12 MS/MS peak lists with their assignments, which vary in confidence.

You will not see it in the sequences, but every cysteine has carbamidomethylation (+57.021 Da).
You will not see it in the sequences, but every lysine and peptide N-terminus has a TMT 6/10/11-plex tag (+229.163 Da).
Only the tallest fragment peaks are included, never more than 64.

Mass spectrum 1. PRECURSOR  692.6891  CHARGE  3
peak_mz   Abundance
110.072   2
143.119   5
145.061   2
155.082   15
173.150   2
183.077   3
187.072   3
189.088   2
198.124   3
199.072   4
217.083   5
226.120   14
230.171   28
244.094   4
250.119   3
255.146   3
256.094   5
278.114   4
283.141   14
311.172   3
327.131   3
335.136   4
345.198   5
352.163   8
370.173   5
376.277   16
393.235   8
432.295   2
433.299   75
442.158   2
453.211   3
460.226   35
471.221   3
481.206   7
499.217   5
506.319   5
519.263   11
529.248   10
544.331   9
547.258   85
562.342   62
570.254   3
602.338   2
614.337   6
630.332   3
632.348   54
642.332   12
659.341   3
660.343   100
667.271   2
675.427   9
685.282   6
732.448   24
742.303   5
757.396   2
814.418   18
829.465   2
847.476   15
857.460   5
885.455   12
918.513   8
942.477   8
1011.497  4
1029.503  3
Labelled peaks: 376.277: y1; 433.299: y2; 562.342: y3; 675.427: y4; 732.448: y5; 847.476: y6; 918.513: y7; 345.198: b1; 460.226: b2; 547.258: b3; 660.343: b4; 757.396: b5; 814.418: b6; 885.455: b7; 942.477: b8; 1029.503: b9; 544.331: y3-H2O; 829.465: y6-H2O; 529.248: b3-H2O; 642.332: b4-H2O; 1011.497: b9-H2O; 519.263: a3; 632.348: a4; 857.460: a7; 145.061: GS internal; 155.082: PG internal; 187.072: AD internal; 189.088: SE-CO internal; 199.072: SE-H2O internal; 217.083: SE internal; 226.120: PGA internal; 244.094: ADG internal; 283.141: PGAG internal; 370.173: PGAGS internal; 499.217: PGAGSE internal; 230.171: cleaved tag
Call: N(+0.98)DSIPGAGSEADGLEGK, 0.99
Theoretical neutral mass: 2075.0424 Da
Order not shown by the fragments: none

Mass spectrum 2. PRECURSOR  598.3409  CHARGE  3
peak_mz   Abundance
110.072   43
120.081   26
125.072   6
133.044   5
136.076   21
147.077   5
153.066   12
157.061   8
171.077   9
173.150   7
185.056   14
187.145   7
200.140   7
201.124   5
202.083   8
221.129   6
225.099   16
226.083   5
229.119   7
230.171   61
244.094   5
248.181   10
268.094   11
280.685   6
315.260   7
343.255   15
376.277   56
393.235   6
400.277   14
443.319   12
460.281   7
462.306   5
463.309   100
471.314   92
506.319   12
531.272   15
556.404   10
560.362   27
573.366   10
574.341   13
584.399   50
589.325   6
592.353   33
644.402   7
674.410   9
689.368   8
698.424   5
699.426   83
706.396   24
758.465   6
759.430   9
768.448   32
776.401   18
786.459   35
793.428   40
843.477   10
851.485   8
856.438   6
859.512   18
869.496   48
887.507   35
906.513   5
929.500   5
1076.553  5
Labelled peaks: 376.277: y1; 463.309: y2; 592.353: y3; 706.396: y4; 793.428: y5; 906.513: y6; 343.255: b1; 400.277: b2; 471.314: b3; 584.399: b4; 699.426: b5; 786.459: b6; 887.507: b7; 574.341: y3-H2O; 689.368: y4-NH3; 776.401: y5-NH3; 768.448: b6-H2O; 869.496: b7-H2O; 315.260: a1; 443.319: a3; 556.404: a4; 758.465: a6; 859.512: a7; 201.124: LS internal; 202.083: SN internal; 226.083: NE-H2O internal; 229.119: IN(+0.98) internal; 244.094: NE internal; 230.171: cleaved tag
Call: LGAIN(+0.98)STLSNESK, 0.99
Theoretical neutral mass: 1791.9984 Da
Order not shown by the fragments: none

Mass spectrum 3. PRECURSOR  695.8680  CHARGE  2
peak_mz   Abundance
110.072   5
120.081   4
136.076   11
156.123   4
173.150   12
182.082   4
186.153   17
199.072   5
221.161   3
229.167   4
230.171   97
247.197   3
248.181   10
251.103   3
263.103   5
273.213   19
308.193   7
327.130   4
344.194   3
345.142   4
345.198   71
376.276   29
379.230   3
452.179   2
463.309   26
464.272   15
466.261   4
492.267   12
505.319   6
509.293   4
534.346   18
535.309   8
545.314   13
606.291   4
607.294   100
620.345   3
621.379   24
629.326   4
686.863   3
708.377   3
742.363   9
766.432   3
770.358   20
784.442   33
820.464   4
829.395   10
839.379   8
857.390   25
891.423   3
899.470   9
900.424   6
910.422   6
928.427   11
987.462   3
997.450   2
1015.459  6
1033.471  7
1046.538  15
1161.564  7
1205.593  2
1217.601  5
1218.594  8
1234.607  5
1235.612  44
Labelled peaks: 376.276: y1; 463.309: y2; 534.346: y3; 621.379: y4; 784.442: y5; 899.470: y6; 1046.538: y7; 345.198: b1; 492.267: b2; 607.294: b3; 770.358: b4; 857.390: b5; 928.427: b6; 1015.459: b7; 766.432: y5-H2O; 839.379: b5-H2O; 910.422: b6-H2O; 997.450: b7-H2O; 464.272: a2; 742.363: a4; 829.395: a5; 900.424: a6; 987.462: a7; 686.863: p-H2O++; 251.103: YS internal; 263.103: FN(+0.98) internal; 120.081: Imm-F; 136.076: Imm-Y; 230.171: cleaved tag
Call: N(+0.98)FN(+0.98)YSASK, 0.99
Theoretical neutral mass: 1389.7182 Da
Order not shown by the fragments: none

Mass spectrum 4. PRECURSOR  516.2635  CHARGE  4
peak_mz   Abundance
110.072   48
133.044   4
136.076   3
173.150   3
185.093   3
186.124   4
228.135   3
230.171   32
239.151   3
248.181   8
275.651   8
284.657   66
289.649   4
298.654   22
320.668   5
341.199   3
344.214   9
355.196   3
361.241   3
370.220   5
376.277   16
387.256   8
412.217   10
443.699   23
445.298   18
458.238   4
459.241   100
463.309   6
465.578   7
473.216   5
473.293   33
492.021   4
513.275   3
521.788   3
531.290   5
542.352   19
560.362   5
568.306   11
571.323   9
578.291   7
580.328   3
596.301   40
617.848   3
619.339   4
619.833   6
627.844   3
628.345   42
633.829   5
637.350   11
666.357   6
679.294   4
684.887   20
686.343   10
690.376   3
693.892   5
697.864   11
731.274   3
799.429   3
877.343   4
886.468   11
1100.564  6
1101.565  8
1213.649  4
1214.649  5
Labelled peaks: 376.277: y1; 320.668: y3++; 344.214: b1; 459.241: b2; 596.301: b3; 298.654: b3++; 355.196: b4++; 412.217: b5++; 445.298: y2-H3PO4; 542.352: y3-H3PO4; 886.468: y6-H3PO4; 521.788: y7-H3PO4++; 571.323: y8-H3PO4++; 628.345: y9-H3PO4++; 684.887: y10-H3PO4++; 578.291: b3-H2O; 289.649: b3-H2O++; 531.290: b7-NH3++; 568.306: a3; 185.093: PS internal; 228.135: LN internal; 341.199: RPS internal; 370.220: NVR internal; 110.072: Imm-H; 133.044: Imm-C(cam); 230.171: cleaved tag
Call: NDHLNVRPSCPS(+79.97)K, 0.50; alternatively NDHLNVRPS(+79.97)CPSK, 0.45

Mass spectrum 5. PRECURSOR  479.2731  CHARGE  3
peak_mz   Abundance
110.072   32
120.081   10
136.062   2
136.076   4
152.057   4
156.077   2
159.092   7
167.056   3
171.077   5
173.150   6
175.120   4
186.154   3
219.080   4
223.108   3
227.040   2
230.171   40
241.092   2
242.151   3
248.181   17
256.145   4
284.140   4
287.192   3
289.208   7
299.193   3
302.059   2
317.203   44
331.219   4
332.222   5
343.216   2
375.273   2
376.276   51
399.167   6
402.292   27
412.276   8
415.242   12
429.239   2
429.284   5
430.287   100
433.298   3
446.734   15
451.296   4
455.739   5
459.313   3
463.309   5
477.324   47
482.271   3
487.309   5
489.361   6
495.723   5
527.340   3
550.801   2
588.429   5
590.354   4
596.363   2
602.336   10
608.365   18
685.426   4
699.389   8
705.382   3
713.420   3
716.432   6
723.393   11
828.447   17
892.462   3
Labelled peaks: 376.276: y1; 477.324: y2; 608.365: y3; 723.393: y4; 317.203: b1; 430.287: b2; 527.340: b3; 713.420: b4; 828.447: b5; 459.313: y2-H2O; 590.354: y3-H2O; 705.382: y4-H2O; 412.276: b2-H2O; 289.208: a1; 402.292: a2; 685.426: a4; 256.145: PW-CO internal; 284.140: PW internal; 399.167: PWN(+0.98) internal; 159.092: Imm-W; 230.171: cleaved tag
Call: SLPWN(+0.98)MTK, 0.99
Theoretical neutral mass: 1434.7947 Da
Order not shown by the fragments: none

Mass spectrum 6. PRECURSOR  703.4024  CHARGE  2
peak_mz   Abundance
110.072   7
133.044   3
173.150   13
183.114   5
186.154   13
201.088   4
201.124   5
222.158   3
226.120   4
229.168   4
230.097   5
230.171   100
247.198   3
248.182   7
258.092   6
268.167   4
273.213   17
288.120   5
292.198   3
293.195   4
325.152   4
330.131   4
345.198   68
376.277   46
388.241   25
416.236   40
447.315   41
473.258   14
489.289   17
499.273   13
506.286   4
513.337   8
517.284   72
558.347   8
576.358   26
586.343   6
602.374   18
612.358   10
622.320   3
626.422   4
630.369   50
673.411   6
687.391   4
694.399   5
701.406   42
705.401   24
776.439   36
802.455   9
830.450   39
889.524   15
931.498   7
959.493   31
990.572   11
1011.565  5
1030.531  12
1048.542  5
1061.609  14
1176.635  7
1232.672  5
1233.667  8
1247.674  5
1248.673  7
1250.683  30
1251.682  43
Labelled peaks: 376.277: y1; 447.315: y2; 576.358: y3; 705.401: y4; 776.439: y5; 889.524: y6; 990.572: y7; 1061.609: y8; 345.198: b1; 416.236: b2; 517.284: b3; 630.369: b4; 701.406: b5; 830.450: b6; 959.493: b7; 1030.531: b8; 558.347: y3-H2O; 687.391: y4-H2O; 499.273: b3-H2O; 612.358: b4-H2O; 388.241: a2; 489.289: a3; 602.374: a4; 673.411: a5; 802.455: a6; 931.498: a7; 694.399: p-H2O++; 201.088: AE internal; 330.131: AEQ(+0.98) internal; 230.171: cleaved tag
Call: N(+0.98)ATLAEQ(+0.98)AK, 0.99
Theoretical neutral mass: 1404.7866 Da
Order not shown by the fragments: none

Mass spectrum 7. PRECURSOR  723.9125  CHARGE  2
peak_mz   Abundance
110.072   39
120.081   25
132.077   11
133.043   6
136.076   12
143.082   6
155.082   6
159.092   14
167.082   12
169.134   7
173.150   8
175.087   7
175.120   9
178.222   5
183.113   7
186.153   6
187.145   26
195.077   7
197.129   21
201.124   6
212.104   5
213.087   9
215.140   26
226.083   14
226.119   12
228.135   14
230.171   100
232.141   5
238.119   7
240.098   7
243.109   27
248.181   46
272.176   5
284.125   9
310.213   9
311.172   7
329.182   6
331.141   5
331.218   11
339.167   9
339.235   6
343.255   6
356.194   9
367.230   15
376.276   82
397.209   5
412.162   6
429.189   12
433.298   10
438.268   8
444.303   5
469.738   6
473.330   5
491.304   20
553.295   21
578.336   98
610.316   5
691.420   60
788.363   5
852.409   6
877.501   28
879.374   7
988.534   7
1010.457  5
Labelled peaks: no ion series assigned
Call: unassigned

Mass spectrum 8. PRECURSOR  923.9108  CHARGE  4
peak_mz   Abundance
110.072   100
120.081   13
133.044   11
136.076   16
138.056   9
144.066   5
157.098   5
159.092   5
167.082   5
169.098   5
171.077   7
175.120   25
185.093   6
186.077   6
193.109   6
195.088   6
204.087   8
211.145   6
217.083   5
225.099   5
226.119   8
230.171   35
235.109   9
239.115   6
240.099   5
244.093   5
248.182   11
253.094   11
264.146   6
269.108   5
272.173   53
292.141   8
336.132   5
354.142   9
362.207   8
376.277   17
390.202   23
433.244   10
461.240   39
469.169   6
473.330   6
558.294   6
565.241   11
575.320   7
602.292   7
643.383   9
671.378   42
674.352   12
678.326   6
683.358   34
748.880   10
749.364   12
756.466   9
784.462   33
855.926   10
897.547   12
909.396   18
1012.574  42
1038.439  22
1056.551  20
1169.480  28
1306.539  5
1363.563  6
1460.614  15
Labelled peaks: 175.120: y1; 565.241: y4; 678.326: y5; 749.364: y6; 909.396: y7; 1038.439: y8; 1169.480: y9; 1306.539: y10; 1363.563: y11; 1460.614: y12; 390.202: b1; 461.240: b2; 558.294: b3; 671.378: b4; 784.462: b5; 897.547: b6; 1012.574: b7; 575.320: b8++; 683.358: b10++; 748.880: b11++; 855.926: b13++; 674.352: b10-H2O++; 362.207: a1; 433.244: a2; 643.383: a4; 756.466: a5; 157.098: SP-CO internal; 167.082: SP-H2O internal; 169.098: AP internal; 185.093: SP internal; 195.088: GH internal; 211.145: PL internal; 217.083: TD internal; 225.099: DH-CO internal; 239.115: HT internal; 253.094: DH internal; 269.108: HM internal; 292.141: PGH internal; 336.132: DHT-H2O internal; 354.142: DHT internal; 469.169: DHTD internal; 110.072: Imm-H; 133.044: Imm-C(cam); 230.171: cleaved tag
Call: CAPLLLDHTDMVN(+0.98)CTSSSPGHMECAITCQ(+0.98)R, 0.90
Theoretical neutral mass: 3691.6070 Da
Order not shown by the fragments: T9-D10, V12-N13, C14-S18, T27-Q29

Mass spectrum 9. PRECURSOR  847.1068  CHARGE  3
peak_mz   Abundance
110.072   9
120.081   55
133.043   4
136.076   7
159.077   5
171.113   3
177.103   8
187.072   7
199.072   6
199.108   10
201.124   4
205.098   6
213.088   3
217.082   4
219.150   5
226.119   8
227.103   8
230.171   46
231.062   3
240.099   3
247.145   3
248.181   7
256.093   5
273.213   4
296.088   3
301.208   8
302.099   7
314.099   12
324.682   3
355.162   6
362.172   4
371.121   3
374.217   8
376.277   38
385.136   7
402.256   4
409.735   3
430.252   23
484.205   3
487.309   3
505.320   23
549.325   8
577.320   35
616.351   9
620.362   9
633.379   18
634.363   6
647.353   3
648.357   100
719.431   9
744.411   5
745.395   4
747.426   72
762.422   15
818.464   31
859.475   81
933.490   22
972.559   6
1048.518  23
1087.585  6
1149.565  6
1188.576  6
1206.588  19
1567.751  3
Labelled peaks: 376.277: y1; 505.320: y2; 633.379: y3; 762.422: y4; 859.475: y5; 972.559: y6; 1087.585: y7; 301.208: b1; 430.252: b2; 577.320: b3; 648.357: b4; 747.426: b5; 818.464: b6; 933.490: b7; 1048.518: b8; 1149.565: b9; 1206.588: b10; 1567.751: b13; 487.309: y2-H2O; 616.351: y3-NH3; 744.411: y4-H2O; 745.395: y4-NH3; 1188.576: b10-H2O; 273.213: a1; 402.256: a2; 549.325: a3; 620.362: a4; 719.431: a5; 159.077: TG internal; 171.113: AV internal; 177.103: GF-CO internal; 187.072: AN(+0.98) internal; 199.072: DT-H2O internal; 199.108: PQ(+0.98)-CO internal; 205.098: GF internal; 217.082: DT internal; 219.150: FV-CO internal; 227.103: PQ(+0.98) internal; 231.062: N(+0.98)D internal; 247.145: FV internal; 302.099: AN(+0.98)D internal; 355.162: PQ(+0.98)Q internal; 362.172: FVD internal; 484.205: PQ(+0.98)QE internal; 120.081: Imm-F; 230.171: cleaved tag
Call: AEFAVAN(+0.98)DTGFVDIPQ(+0.98)QEK, 0.60; alternatively AEFAVAN(+0.98)DTGFVDIPQQ(+0.98)EK, 0.40

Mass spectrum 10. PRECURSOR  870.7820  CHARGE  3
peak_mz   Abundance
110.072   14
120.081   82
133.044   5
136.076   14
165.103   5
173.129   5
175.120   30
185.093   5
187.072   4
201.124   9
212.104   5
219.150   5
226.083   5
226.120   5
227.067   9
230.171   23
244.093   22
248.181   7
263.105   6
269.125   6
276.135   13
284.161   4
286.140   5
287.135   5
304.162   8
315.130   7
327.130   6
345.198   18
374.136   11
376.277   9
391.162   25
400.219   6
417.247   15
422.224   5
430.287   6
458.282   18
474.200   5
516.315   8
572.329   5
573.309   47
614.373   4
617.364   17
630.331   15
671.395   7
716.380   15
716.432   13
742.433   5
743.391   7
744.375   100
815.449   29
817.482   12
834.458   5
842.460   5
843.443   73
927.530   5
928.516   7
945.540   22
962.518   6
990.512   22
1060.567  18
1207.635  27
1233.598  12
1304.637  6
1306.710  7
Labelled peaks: 175.120: y1; 304.162: y2; 417.247: y3; 516.315: y4; 617.364: y5; 716.432: y6; 817.482: y7; 945.540: y8; 1060.567: y9; 1207.635: y10; 1306.710: y11; 345.198: b1; 458.282: b2; 573.309: b3; 630.331: b4; 744.375: b5; 843.443: b6; 990.512: b7; 1233.598: b9; 1304.637: b10; 287.135: y2-NH3; 400.219: y3-NH3; 927.530: y8-H2O; 928.516: y8-NH3; 430.287: a2; 716.380: a5; 815.449: a6; 962.518: a7; 173.129: TV-CO internal; 187.072: DA internal; 201.124: TV internal; 244.093: QD internal; 263.105: FN(+0.98) internal; 276.135: FQ internal; 286.140: LN(+0.98)G internal; 315.130: QDA internal; 391.162: FQD internal; 120.081: Imm-F; 230.171: cleaved tag
Call: DLN(+0.98)GNVFQDAVFN(+0.98)QTVTVIER, 0.99
Theoretical neutral mass: 2609.3176 Da
Order not shown by the fragments: Q8-D9

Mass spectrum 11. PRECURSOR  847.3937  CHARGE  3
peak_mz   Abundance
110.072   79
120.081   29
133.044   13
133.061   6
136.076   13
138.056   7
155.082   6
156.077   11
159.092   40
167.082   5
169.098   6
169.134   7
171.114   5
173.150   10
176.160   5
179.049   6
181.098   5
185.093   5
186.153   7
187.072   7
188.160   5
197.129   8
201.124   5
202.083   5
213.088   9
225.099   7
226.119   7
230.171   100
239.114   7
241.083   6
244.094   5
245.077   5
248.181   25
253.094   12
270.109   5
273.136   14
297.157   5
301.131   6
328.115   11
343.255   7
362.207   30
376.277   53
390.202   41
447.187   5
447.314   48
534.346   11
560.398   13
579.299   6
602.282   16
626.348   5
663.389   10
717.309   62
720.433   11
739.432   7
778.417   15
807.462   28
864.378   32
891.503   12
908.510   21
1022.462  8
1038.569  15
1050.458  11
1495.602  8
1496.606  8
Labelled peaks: 376.277: y1; 447.314: y2; 560.398: y3; 720.433: y4; 807.462: y5; 908.510: y6; 390.202: b1; 602.282: b3; 717.309: b4; 864.378: b5; 1050.458: b6; 1495.602: b10; 362.207: a1; 1022.462: a6; 185.093: PD-CO internal; 202.083: SN internal; 213.088: PD internal; 225.099: N(+0.98)H-CO internal; 239.114: HT internal; 244.094: NE internal; 245.077: EN(+0.98) internal; 253.094: N(+0.98)H internal; 328.115: PDD internal; 110.072: Imm-H; 120.081: Imm-F; 133.044: Imm-C(cam); 159.092: Imm-W; 230.171: cleaved tag; 1496.606: b10 M+1
Call: CPDDFWSNEN(+0.98)HTSCIAK, 0.55; alternatively CPDDFWSN(+0.98)ENHTSCIAK, 0.45

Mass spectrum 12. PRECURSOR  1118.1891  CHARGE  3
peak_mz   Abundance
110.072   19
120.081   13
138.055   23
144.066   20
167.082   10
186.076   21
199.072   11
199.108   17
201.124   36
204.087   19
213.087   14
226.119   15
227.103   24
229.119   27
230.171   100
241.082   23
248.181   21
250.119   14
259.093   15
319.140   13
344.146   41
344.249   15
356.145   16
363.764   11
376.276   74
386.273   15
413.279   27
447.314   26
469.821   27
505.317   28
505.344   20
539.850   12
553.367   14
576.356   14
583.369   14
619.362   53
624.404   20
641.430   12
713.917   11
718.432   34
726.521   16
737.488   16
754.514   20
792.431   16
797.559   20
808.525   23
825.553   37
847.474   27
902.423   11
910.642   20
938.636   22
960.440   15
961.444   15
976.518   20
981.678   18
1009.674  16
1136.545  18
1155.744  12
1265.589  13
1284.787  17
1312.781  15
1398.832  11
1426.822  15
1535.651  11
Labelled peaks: 376.276: y1; 505.317: y2; 619.362: y3; 718.432: y4; 847.474: y5; 976.518: y6; 1136.545: y7; 1265.589: y8; 386.273: b1; 641.430: b4; 754.514: b5; 825.553: b6; 413.279: b6++; 938.636: b7; 469.821: b7++; 1009.674: b8; 505.344: b8++; 1312.781: b11; 1426.822: b12; 713.917: b12++; 553.367: b3-NH3; 624.404: b4-NH3; 737.488: b5-NH3; 808.525: b6-NH3; 539.850: b9-H2O++; 583.369: b10-H2O++; 726.521: a5; 797.559: a6; 910.642: a7; 981.678: a8; 1284.787: a11; 1398.832: a12; 199.108: PE-CO internal; 201.124: EV-CO internal; 227.103: PE internal; 229.119: EV internal; 241.082: EE-H2O internal; 259.093: EE internal; 356.145: PEE internal; 230.171: cleaved tag
Call: RLAALALASSENSS(+79.97)T(+79.97)PEECEEVNEK, 0.50; alternatively RLAALALASSENS(+79.97)ST(+79.97)PEECEEVNEK, 0.25; alternatively RLAALALASSENS(+79.97)S(+79.97)TPEECEEVNEK, 0.10; alternatively RLAALALAS(+79.97)SENSST(+79.97)PEECEEVNEK, 0.05

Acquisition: Sample: Mus musculus.